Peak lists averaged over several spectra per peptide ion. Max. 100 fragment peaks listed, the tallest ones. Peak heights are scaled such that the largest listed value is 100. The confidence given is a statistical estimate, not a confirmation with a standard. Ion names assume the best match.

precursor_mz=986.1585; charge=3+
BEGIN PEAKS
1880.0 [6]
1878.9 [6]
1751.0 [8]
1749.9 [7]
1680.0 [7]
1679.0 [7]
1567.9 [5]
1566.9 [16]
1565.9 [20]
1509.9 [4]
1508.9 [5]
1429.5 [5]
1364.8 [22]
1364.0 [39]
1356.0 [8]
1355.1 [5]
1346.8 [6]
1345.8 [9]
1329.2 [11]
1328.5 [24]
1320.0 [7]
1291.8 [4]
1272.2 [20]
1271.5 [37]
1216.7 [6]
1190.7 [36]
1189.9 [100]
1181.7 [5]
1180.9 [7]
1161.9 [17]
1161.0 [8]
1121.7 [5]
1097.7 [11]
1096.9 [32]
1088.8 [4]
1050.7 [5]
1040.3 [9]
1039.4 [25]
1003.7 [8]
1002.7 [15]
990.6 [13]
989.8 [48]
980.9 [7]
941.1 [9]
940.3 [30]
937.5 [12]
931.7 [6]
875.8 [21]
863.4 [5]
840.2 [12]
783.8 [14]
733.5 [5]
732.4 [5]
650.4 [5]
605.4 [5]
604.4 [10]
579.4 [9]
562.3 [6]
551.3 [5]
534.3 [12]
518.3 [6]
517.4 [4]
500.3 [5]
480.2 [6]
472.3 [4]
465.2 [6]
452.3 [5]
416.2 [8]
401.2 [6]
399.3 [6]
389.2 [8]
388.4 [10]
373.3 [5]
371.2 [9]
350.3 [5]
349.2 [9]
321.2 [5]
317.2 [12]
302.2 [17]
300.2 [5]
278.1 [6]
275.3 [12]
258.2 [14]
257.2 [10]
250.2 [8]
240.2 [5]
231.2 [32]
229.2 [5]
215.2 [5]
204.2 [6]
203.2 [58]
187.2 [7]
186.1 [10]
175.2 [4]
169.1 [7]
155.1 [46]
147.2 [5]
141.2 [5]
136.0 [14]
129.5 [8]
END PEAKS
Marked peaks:
m/z 147.2: y1 +K
m/z 275.3: y2 +K
m/z 388.4: y3 +I
m/z 517.4: y4 +E
m/z 604.4: y5 +S
m/z 1002.7: y8 +RLE
m/z 1216.7: y10 +VD
m/z 1345.8: y11 +E
m/z 1508.9: y12 +Y
m/z 1565.9: y13 +G
m/z 783.8: y13 2+
m/z 1679.0: y14 +L
m/z 840.2: y14 2+
m/z 1749.9: y15 +A
m/z 875.8: y15 2+
m/z 1878.9: y16 +E
m/z 940.3: y16 2+
m/z 989.8: y17 2+ +V
m/z 1039.4: y18 2+ +V
m/z 1096.9: y19 2+ +D
m/z 1189.9: y21 2+ +GE
m/z 1271.5: y22 2+ +Y
m/z 1328.5: y23 2+ +N
m/z 1364.0: y24 2+ +A
m/z 1429.5: y25 2+ +M
m/z 231.2: b2 +VM
m/z 302.2: b3 +A
m/z 416.2: b4 +N
m/z 579.4: b5 +Y
m/z 937.5: b25 3+
m/z 257.2: y2-H2O
m/z 258.2: y2-NH3
m/z 371.2: y3-NH3
m/z 500.3: y4-NH3
m/z 399.3: b4-NH3
m/z 562.3: b5-NH3
m/z 863.4: b8-NH3
m/z 203.2: a2
m/z 136.0: imm. Y
m/z 605.4: y5 isotope
m/z 1003.7: y8 isotope
m/z 1346.8: y11 isotope
m/z 1509.9: y12 isotope
m/z 1566.9: y13 isotope
m/z 1680.0: y14 isotope
m/z 1751.0: y15 isotope
m/z 1880.0: y16 isotope
Suggested sequence: VMANYGEDVVEALGYEVDRLESEIKK
Confidence: confident, 99%
Mods: none
Matched intensity: 62%
Bonds covered: 21 of 25
Order not shown by the fragments: G6-E7, V17-D18, R19-E21

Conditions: organism=Zea mays. Frag. method: HCD. Fragment m/z values are accurate only to about 0.5.